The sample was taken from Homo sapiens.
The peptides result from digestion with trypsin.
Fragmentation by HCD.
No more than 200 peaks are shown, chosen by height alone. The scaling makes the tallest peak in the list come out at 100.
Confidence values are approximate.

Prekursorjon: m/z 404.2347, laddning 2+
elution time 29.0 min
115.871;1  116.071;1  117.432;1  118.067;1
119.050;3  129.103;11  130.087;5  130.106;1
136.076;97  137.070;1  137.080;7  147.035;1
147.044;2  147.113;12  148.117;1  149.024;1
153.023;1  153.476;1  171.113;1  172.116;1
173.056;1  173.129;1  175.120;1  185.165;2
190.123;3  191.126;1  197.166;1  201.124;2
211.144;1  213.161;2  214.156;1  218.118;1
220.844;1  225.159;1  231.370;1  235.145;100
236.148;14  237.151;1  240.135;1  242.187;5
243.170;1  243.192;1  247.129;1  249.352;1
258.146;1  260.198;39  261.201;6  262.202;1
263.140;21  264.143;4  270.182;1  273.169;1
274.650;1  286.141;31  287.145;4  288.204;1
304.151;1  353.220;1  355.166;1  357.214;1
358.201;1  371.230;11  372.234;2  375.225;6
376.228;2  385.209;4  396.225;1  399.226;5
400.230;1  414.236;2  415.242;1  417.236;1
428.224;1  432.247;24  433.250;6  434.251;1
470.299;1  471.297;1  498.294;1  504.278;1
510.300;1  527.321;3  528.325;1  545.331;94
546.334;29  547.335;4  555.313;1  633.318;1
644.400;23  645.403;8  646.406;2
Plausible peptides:
1. YVIGDLK (99%)
Elemental formula: C38H62N8O11
Calculated monoisotopic mass: 806.4538 Da
Precursor error: +1.3 ppm
Explained intensity: 93%
Cleavages seen: 6 of 6
Protein match: Melanoma-associated antigen F1 (MAGEF1, Q9HAY2)
Protein positions: 105-111
Organism: Homo sapiens
Precursor neutral mass: 806.455 Da
Order not shown by the fragments: none
Annotated peaks:
mz,ion
129.103,y_1-H2O
130.087,y_1-NH3
130.106,y_1-H2O isotope
136.076,immonium Y
137.080,immonium Y isotope
147.113,y_1
148.117,y_1 isotope
171.113,int. IG
172.116,int. IG isotope
173.056,int. GD
185.165,int. VI-CO
213.161,int. VI
235.145,a_2
236.148,a_2 isotope
237.151,a_2 2nd isotope
242.187,y_2-H2O
243.170,y_2-NH3
243.192,y_2-H2O isotope
260.198,y_2
261.201,y_2 isotope
262.202,y_2 2nd isotope
263.140,b_2
264.143,b_2 isotope
270.182,int. VIG
273.169,y_5++
286.141,int. IGD
287.145,int. IGD isotope
357.214,y_3-H2O
358.201,y_3-NH3
375.225,y_3
376.228,y_3 isotope
385.209,int. VIGD
399.226,int. IGDL
400.230,int. IGDL isotope
414.236,y_4-H2O
415.242,y_4-H2O isotope
432.247,y_4
433.250,y_4 isotope
434.251,y_4 2nd isotope
527.321,y_5-H2O
528.325,y_5-H2O isotope
545.331,y_5
546.334,y_5 isotope
547.335,y_5 2nd isotope
644.400,y_6
645.403,y_6 isotope
646.406,y_6 2nd isotope